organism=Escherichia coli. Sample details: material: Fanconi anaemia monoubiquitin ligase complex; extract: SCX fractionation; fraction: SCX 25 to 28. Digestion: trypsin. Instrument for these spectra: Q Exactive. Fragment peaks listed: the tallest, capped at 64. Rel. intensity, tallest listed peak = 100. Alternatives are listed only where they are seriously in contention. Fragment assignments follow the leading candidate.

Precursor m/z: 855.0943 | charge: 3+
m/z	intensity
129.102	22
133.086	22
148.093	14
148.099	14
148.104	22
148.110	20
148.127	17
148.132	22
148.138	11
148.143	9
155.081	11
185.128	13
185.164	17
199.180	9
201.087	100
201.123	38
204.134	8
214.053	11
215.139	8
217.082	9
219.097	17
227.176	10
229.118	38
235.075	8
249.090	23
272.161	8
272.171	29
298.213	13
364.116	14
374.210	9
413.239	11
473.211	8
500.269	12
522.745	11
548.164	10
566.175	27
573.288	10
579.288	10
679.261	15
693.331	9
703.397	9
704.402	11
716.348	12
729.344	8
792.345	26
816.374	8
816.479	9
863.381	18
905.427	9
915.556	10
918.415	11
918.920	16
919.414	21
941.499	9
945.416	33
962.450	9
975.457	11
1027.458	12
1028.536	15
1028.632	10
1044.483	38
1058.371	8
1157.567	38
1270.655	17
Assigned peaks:
- 219.097: y2
- 217.082: b2
- 573.288: b5
- 816.374: b7
- 945.416: b8
- 473.211: b8^2
- 1044.483: b9
- 522.745: b9^2
- 1157.567: b10
- 579.288: b10^2
- 1270.655: b11
- 918.415: b16^2
- 201.087: y2-H2O
- 413.239: y4-H2O
- 1027.458: b9-NH3
- 298.213: int. ILA
- 364.116: int. M(ox)SE
- 374.210: int. LIM(ox)
- 918.920: b16^2 M+1
- 919.414: b16^2 M+2
Match: SEKIDNEEVLIM(ox)SESDILAIVEA
Match probability: 90%
Chemical formula: C109H183N25O43S; Precursor mass error: -0.5 ppm; Matched intensity: 38%; Bonds covered: 9 of 22; Protein: Co-chaperonin GroES (groES, P0A6G1); Protein positions: 75-97; Species: Escherichia coli; Precursor neutral mass: 2562.261 Da